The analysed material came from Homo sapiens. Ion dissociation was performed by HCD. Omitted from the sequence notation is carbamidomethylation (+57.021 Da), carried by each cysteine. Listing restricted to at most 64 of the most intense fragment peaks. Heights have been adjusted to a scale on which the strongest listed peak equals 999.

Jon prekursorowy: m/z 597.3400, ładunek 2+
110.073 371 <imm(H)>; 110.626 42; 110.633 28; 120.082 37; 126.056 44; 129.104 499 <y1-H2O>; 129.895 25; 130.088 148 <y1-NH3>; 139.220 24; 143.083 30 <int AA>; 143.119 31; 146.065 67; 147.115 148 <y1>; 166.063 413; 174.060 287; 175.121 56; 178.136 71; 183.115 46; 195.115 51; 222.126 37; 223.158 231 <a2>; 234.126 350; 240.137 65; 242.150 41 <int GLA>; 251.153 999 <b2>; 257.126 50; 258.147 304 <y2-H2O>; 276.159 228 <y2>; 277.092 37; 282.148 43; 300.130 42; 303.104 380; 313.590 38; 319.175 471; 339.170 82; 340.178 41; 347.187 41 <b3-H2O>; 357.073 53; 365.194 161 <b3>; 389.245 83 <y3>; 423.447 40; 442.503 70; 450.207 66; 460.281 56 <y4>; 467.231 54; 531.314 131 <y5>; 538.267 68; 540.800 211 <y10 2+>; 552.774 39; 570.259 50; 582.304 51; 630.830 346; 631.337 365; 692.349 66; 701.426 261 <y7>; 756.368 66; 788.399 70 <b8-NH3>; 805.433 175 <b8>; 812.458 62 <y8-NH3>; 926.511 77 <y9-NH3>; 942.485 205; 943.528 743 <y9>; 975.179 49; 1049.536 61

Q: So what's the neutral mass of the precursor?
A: 1192.665 Da; that is (m/z − 1.00728) times 2.

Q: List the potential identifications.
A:
  IHNQGLAAIEK: high

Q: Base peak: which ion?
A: The peak at m/z 251.153 comes from b2, that is, the first 2 residues (IH), charge 1+.